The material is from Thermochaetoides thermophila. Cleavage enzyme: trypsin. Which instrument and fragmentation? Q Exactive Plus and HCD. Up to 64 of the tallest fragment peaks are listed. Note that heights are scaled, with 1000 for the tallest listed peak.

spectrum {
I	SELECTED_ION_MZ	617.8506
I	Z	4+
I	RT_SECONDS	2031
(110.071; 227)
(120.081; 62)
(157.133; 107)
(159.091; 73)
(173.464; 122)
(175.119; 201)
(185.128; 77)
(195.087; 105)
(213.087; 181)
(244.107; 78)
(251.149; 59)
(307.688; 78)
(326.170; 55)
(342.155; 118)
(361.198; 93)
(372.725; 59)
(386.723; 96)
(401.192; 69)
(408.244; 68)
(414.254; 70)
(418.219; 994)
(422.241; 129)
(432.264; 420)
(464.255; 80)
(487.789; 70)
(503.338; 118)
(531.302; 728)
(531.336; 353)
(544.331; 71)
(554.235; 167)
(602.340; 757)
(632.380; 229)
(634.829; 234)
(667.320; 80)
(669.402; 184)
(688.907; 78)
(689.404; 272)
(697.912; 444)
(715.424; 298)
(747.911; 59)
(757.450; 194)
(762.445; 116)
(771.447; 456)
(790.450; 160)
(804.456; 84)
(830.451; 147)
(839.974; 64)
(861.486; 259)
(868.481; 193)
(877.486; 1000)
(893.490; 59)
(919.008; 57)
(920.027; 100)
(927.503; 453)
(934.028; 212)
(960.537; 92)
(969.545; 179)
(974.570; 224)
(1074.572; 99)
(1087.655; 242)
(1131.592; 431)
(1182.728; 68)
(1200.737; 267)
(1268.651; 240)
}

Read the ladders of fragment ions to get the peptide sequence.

Precursor m/z = 617.8506, charge = 4+, neutral mass = 2467.373 Da.

y series read C-terminus first; origin at water plus a proton (19.018):
y1 175.119: +156.101 = R
y2 361.198: +186.079 = W
y3 418.219: +57.021 = G
y4 531.302: +113.083 = L/I
y5 602.340: +71.038 = A
y6 715.424: +113.084 = L/I
y7 830.451: +115.027 = D
y8 927.503: +97.052 = P
y9 1074.572: +147.069 = F
y10 1131.592: +57.020 = G
y11 1268.651: +137.059 = H
Going from the last y ion to the whole peptide (MH+): 1199.73 = unidentified residues

In the b series, reading runs from the N-terminus and begins at a proton (1.007):
b2 432.264: +431.257 = a gap consistent with A + M, or T + T, after taking off the terminal +229.16
b3 531.336: +99.072 = V
b4 632.380: +101.044 = T
b5 689.404: +57.024 = G
b6 790.450: +101.046 = T
b7 861.486: +71.036 = A
b8 974.570: +113.084 = L/I
b9 1087.655: +113.085 = L/I
b10 1200.737: +113.082 = L/I

What the steps support is <gap 431.257>VTGTALLLHGFPDLALGWR; they leave the rest open. L = Leu or Ile.

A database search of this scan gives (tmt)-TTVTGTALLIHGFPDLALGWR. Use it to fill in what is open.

- (tmt)-TT: calculated 431.258, observed 431.257
Total: 2467.379 Da calculated, 2467.373 Da from the precursor.

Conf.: very high
Ion assignments: 110.07 imm(H); 120.08 imm(F); 157.13 AL-CO internal; 159.09 imm(W); 175.12 y1; 185.13 AL internal; 195.09 HG internal; 213.09 PD internal; 244.11 GW internal; 251.15 IH internal; 326.17 PDL internal; 342.16 HGF internal; 361.20 y2; 401.19 y3-NH3; 414.25 b2-H2O; 418.22 y3; 432.26 b2; 464.26 y8^2; 503.34 a3; 531.30 y4; 531.34 b3; 602.34 y5; 632.38 b4; 634.83 y11^2; 669.40 b11^2; 688.91 b12-H2O^2; 689.40 b5; 697.91 b12^2; 715.42 y6; 747.91 y13^2; 762.45 b13-H2O^2; 771.45 b13^2; 790.45 b6; 804.46 y14^2; 830.45 y7; 839.97 y15^2; 861.49 b7; 868.48 b15-H2O^2; 877.49 b15^2; 919.01 y17^2; 927.50 y8; 934.03 b16^2; 960.54 b17-H2O^2; 969.55 b17^2; 974.57 b8; 1074.57 y9; 1087.66 b9; 1131.59 y10; 1182.73 b10-H2O; 1200.74 b10; 1268.65 y11